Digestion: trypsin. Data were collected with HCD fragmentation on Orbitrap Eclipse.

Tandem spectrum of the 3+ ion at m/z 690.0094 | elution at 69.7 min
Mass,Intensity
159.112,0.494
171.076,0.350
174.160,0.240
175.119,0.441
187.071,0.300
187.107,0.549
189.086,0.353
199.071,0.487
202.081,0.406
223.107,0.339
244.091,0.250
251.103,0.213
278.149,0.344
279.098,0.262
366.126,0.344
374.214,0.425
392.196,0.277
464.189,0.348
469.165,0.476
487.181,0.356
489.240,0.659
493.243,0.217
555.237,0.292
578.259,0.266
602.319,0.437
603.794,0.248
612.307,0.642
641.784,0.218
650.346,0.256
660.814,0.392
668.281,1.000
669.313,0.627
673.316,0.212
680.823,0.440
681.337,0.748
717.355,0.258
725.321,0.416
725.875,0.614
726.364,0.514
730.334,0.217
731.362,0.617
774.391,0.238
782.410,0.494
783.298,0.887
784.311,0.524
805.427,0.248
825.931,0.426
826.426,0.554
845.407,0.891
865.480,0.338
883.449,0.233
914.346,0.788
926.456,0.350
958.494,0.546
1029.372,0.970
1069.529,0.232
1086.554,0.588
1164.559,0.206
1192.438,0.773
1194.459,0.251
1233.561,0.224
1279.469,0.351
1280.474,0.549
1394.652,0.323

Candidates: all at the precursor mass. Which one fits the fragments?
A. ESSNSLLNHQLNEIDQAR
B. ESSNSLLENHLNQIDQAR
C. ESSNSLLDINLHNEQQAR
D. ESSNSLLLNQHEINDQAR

Which one? A, ESSNSLLNHQLNEIDQAR.

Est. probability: 90%
Marked peaks: 175.119 [y1], 189.086 [a2], 199.071 [b2-18], 374.214 [y3], 487.181 [b5-18], 489.240 [y4], 602.319 [y5], 603.794 [b11-17^2], 612.307 [b11^2], 660.814 [b12-17^2], 669.313 [b12^2], 717.355 [y12-17^2], 725.321 [b13-17^2], 725.875 [y12^2], 731.362 [b7], 782.410 [y13^2], 825.931 [y14^2], 826.426 [y14^2+i], 845.407 [b8], 926.456 [y16^2], 958.494 [y8], 1069.529 [y9-17], 1086.554 [y9]
Probable co-eluting peptide: VSYDMDGFC(cam)ER [z=2] - 187.107 [b2], 464.189 [y3], 668.281 [y5], 914.346 [y7], 1029.372 [y8], 1192.438 [y9], 1279.469 [y10]